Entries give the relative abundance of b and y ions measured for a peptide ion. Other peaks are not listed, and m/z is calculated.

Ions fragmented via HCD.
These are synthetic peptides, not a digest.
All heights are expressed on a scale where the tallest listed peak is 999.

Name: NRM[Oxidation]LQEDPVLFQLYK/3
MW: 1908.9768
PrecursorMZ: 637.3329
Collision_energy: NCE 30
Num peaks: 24
147.113 266 y1
266.139 33 b4++
271.151 49 b2
310.176 138 y2
330.168 124 b5++
394.690 113 b6++
418.187 165 b3
423.260 162 y3
452.203 251 b7++
500.729 252 b8++
504.300 553 y8++
531.271 390 b4
550.264 108 b9++
551.319 141 y4
659.329 356 b5
698.387 574 y5
788.372 147 b6
811.471 999 y6
903.399 882 b7
910.540 230 y7
1007.592 750 y8
1099.520 139 b9
1122.619 99 y9
1251.662 86 y10

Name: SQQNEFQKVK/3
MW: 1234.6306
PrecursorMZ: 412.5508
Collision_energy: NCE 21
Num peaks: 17
147.113 92 y1
216.098 398 b2
246.181 61 y2
325.205 64 y5++
344.156 32 b3
374.276 68 y3
389.727 18 y6++
446.748 238 y7++
458.199 24 b4
495.736 21 b8++
502.335 79 y4
510.777 999 y8++
574.807 88 y9++
587.242 69 b5
649.403 74 y5
778.446 27 y6
892.489 13 y7

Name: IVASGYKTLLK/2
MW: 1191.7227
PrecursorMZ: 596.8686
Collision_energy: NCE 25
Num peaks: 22
147.113 114 y1
213.160 470 b2
260.197 34 y2
284.197 119 b3
371.229 31 b4
373.281 9 y3
411.758 8 y7++
428.250 8 b5
455.274 71 y8++
474.329 38 y4
490.792 680 y9++
540.327 321 y10++
591.314 9 b6
602.424 33 y5
765.487 39 y6
820.456 18 b8
822.508 134 y7
909.540 250 y8
933.540 60 b9
980.578 999 y9
1046.625 100 b10
1079.646 49 y10

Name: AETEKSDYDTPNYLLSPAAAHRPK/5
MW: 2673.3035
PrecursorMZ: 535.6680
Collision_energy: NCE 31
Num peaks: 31
147.113 102 y1
201.087 228 b2
244.166 77 y2
283.168 26 y8+++
340.204 47 y6++
375.722 56 y7++
400.267 60 y3
424.248 999 y8++
467.764 542 y9++
512.288 62 y14+++
524.307 600 y10++
537.326 159 y4
570.738 101 b10++
580.849 225 y11++
584.313 22 y16+++
608.363 151 y5
646.304 44 b6
662.380 79 y12++
676.286 26 b12++
679.400 178 y6
719.402 81 y13++
748.718 46 y20+++
750.437 98 y7
757.818 44 b13++
847.490 220 y8
924.395 45 b8
934.522 85 y9
1039.422 81 b9
1047.606 45 y10
1140.469 191 b10
1351.565 34 b12

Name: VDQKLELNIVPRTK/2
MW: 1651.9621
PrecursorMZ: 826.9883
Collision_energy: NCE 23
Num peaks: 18
147.113 5 y1
343.161 8 b3
471.256 7 b4
501.314 55 y4
584.340 12 b5
600.383 21 y5
655.911 10 y11++
703.412 3 b12++
713.383 10 b6
719.941 72 y12++
753.936 7 b13++
777.454 4 y13++
827.510 999 y7
940.594 14 y8
1053.594 10 b9
1069.636 21 y9
1152.662 28 b10
1182.720 20 y10

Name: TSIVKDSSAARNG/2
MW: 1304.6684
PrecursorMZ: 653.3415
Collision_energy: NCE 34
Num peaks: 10
189.087 270 b2
302.171 355 b3
401.239 142 b4
453.225 299 y9++
502.760 153 y10++
602.818 133 y12++
662.322 371 y7
777.349 999 y8
905.444 688 y9
1004.512 473 y10

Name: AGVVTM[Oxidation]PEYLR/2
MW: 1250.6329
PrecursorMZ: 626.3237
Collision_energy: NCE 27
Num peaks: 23
129.066 12 b2
175.119 38 y1
228.134 506 b3
288.203 29 y2
327.203 106 b4
412.702 80 y6++
428.250 54 b5
451.266 47 y3
463.226 113 y7++
512.760 126 y8++
562.294 33 y9++
575.286 81 b6
580.309 18 y4
590.805 8 y10++
677.362 999 y5
801.381 5 b8
824.397 274 y6
925.445 715 y7
964.444 9 b9
1024.513 248 y8
1077.529 3 b10
1123.582 11 y9
1180.603 4 y10

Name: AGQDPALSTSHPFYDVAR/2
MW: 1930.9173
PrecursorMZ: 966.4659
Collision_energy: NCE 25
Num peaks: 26
175.119 45 y1
246.156 13 y2
345.224 97 y3
372.151 43 b4
460.251 39 y4
540.241 45 b6
653.325 101 b7
740.357 36 b8
770.383 34 y6
780.894 999 y14++
838.407 103 y15++
841.405 16 b9
867.436 319 y7
902.437 220 y16++
928.437 16 b10
930.947 35 y17++
1004.495 93 y8
1065.496 135 b11
1091.527 88 y9
1192.575 114 y10
1279.607 243 y11
1392.691 77 y12
1463.728 18 y13
1560.781 76 y14
1587.707 54 b15
1757.813 15 b17